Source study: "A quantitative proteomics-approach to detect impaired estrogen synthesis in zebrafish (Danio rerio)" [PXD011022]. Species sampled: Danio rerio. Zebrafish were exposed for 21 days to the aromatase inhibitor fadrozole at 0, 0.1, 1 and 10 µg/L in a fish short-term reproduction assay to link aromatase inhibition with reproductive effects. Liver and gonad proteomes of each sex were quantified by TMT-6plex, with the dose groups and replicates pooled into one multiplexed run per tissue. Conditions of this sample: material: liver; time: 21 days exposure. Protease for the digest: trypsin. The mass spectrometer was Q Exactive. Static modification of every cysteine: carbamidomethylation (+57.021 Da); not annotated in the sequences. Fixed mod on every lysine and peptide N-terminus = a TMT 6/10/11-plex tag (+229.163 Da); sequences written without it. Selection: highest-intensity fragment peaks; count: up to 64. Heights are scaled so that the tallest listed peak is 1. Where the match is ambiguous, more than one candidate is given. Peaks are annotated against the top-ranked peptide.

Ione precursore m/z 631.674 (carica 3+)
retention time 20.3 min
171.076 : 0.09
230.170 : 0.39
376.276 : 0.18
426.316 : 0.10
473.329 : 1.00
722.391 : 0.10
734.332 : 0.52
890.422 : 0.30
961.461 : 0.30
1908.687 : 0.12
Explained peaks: y2 473.33 | b5 734.33 | intact tag 230.17 | b7 890.42 | b8 961.46 | y1 376.28
Suggested sequence: CTGGEVGATSSLAPK
Estimated probability: 0.90
PTMs: only the fixed ones; Formula: C74[13C]8H139N19[15N]2O27S; Theoretical neutral mass: 1892.0079 Da; Matched intensity: 87%; Bonds covered: 5 of 14; From protein: Large ribosomal subunit protein uL11 (rpl12, Q7ZUG1); Taxon: Danio rerio; Precursor neutral mass: 1892.000 Da; Order not shown by the fragments: C1-E5, V6-G7, T9-A13